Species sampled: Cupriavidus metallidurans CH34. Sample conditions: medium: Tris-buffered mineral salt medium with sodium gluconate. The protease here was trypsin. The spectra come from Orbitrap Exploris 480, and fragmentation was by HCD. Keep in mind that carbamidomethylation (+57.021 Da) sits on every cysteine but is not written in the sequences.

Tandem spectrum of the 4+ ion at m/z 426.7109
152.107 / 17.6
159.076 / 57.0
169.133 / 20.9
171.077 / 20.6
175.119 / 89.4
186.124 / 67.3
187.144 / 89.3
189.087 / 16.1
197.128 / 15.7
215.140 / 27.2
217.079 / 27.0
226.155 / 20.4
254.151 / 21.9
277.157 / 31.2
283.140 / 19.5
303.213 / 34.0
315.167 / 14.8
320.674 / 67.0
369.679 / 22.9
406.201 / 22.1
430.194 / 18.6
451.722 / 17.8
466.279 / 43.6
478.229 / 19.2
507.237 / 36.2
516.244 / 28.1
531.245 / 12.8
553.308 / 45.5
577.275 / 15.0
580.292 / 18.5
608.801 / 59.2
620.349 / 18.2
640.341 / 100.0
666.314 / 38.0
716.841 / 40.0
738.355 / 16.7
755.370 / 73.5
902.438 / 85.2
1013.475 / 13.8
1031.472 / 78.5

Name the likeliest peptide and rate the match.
{"GTLTDGKEFDSSYKR": 0.99}

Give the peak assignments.
159.076 -> b2; 175.119 -> y1; 186.124 -> internal GK; 187.144 -> internal TL-CO; 197.128 -> internal TL-H2O; 215.140 -> internal TL; 254.151 -> b3-H2O; 277.157 -> y4(2+); 303.213 -> y2; 315.167 -> internal GKE; 320.674 -> y5(2+); 369.679 -> y6-NH3(2+); 406.201 -> y10(3+); 430.194 -> internal DGKE; 451.722 -> y7(2+); 466.279 -> y3; 478.229 -> y12(3+); 507.237 -> y8-H2O(2+); 516.244 -> y8(2+); 553.308 -> y4; 580.292 -> y9(2+); 608.801 -> y10(2+); 640.341 -> y5; 666.314 -> y11(2+); 716.841 -> y12(2+); 755.370 -> y6; 902.438 -> y7; 1013.475 -> y8-H2O; 1031.472 -> y8

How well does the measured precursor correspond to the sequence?
m/z (calc) = 426.7113; error = -1.0 ppm.

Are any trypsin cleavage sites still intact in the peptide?
Number missed: 2, directly after K7 and K14.

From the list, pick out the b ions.
b2.